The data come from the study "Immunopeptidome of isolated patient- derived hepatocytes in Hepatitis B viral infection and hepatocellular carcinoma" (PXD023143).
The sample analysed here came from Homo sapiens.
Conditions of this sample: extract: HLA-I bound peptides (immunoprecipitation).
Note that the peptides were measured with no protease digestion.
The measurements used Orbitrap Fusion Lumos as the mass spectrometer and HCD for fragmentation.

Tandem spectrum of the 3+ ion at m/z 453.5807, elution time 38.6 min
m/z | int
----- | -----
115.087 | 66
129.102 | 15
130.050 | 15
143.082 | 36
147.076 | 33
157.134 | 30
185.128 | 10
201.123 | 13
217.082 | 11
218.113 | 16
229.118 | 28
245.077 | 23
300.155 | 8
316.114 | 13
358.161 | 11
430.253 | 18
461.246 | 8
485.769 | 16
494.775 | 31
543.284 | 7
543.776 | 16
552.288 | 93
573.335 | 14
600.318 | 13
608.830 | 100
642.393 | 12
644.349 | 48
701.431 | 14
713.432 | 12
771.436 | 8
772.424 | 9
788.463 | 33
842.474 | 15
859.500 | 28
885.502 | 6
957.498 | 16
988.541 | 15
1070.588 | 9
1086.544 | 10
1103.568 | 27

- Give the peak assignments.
  y(1) at 147.076; y(2) at 218.113; y(5) at 573.335; y(6) at 701.431; y(7) at 788.463; y(8) at 859.500; y(8)(2+) at 430.253; y(9) at 988.541; y(9)(2+) at 494.775; y(10) at 1103.568; y(10)(2+) at 552.288; y(11)(2+) at 608.830; y(12)(2+) at 644.349; b(2) at 143.082; y(1)-17 at 130.050; y(7)-17 at 771.436; y(8)-17 at 842.474; y(9)-18(2+) at 485.769; y(10)-17 at 1086.544; y(10)-18(2+) at 543.284; y(10)-17(2+) at 543.776; y(11)-17(2+) at 600.318; a(2) at 115.087; int(AI-28) at 157.134; int(AI) at 185.128; int(ID-28) at 201.123; int(DE-28) at 217.082; int(ID) at 229.118; int(DE) at 245.077; int(AID) at 300.155; int(DEA) at 316.114; int(IDE) at 358.161

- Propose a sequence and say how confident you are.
  AAIDEASKKLNAQ
Chance of being right: 0.99

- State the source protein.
  Apolipoprotein A-I (APOA1, P15497, Bos taurus), residues 253 to 265.